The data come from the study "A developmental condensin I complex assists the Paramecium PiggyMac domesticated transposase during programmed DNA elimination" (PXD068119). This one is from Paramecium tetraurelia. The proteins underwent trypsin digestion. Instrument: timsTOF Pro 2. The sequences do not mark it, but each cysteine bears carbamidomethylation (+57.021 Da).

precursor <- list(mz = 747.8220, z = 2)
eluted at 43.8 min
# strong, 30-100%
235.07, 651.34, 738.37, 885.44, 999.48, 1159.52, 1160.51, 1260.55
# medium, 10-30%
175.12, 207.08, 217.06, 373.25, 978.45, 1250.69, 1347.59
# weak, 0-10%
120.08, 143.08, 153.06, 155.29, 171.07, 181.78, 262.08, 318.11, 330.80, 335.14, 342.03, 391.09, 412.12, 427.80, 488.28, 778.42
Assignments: y8 at 999.48 | y7 at 885.44 | y9 at 1159.52 | y6 at 738.37 | y10 at 1260.55 | b2 at 235.07 | y5 at 651.34 | y1 at 175.12 | a2 at 207.08 | y11 at 1347.59 | y3 at 373.25 | b2-H2O at 217.06 | y4 at 488.28 | b3-H2O at 318.11 | b2-CH4SO at 171.07 | internal TC at 262.08 | immonium F at 120.08
Rank 1: M[Oxidation]STCNFSYDVVR
Conf.: 0.99
Other contenders: nothing close
Modifications: oxidation on M1; Precursor error: +1.0 ppm; Share of listed intensity explained: 82%; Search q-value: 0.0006; Residues the ladder does not order: none